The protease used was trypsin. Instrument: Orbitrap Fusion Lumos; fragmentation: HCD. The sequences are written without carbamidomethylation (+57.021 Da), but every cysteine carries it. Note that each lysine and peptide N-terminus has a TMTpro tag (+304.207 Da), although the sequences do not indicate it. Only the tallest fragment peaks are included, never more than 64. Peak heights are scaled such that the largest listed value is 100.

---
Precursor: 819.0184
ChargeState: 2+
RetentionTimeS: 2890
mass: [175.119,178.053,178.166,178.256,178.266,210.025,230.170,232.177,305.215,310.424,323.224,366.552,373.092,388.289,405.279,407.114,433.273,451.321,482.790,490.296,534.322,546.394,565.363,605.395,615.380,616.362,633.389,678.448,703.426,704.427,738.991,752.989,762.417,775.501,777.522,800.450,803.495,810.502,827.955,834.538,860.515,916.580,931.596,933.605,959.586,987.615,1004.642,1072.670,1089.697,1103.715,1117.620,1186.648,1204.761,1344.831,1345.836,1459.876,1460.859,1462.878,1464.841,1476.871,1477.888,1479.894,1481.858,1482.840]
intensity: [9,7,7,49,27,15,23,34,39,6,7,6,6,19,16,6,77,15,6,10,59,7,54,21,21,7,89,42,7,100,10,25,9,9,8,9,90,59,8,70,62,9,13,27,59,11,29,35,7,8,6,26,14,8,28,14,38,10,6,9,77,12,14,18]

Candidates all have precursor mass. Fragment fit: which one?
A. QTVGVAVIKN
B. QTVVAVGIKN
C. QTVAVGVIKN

Option: C; peptide: QTVAVGVIKN. The number of matched b and y ions is 13 for A, 13 for B and 17 for C.

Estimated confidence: 99%
Labelled peaks:
ion	m/z
tag ion	305.215
a1	405.279
b1	433.273
b2	534.322
int. IK	546.394
y2	565.363
a3	605.395
b3-H2O	615.380
b3-NH3	616.362
b3	633.389
y3	678.448
b4	704.427
b9^2+	752.989
a5	775.501
y4	777.522
b5	803.495
precursor-NH3^2+	810.502
y5	834.538
b6	860.515
y6-NH3	916.580
a7	931.596
y6	933.605
b7	959.586
y7-NH3	987.615
y7	1004.642
b8	1072.670
y8	1103.715
y9	1204.761